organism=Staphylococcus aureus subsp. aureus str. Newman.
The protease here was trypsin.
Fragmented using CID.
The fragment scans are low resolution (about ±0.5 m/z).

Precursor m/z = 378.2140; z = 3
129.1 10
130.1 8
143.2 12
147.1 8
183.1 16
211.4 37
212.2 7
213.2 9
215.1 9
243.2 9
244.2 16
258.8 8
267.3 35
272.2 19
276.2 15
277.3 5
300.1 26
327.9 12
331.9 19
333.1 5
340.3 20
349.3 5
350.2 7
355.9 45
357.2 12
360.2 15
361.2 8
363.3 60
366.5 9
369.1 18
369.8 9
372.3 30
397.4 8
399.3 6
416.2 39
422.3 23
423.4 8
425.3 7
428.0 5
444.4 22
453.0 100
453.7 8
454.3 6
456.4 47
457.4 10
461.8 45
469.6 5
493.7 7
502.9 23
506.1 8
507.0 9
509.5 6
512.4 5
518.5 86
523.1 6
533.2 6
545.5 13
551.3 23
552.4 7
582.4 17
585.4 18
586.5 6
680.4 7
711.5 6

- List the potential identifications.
  #1 PLEIEEFKK, 0.99

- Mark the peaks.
  147.1 y1
183.1 a2
276.2 y4²⁺
331.9 y5-H2O²⁺
340.3 b3
372.3 precursor-H2O³⁺
397.4 y6²⁺
422.3 y3
423.4 y3 isotope
461.8 y7²⁺
518.5 y8²⁺
551.3 y4
552.4 y4 isotope
582.4 b5
680.4 y5
711.5 b6

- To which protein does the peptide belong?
  Lipoate--protein ligase 1 (SAV1028, A0A0H3JR16), residues 192 to 200.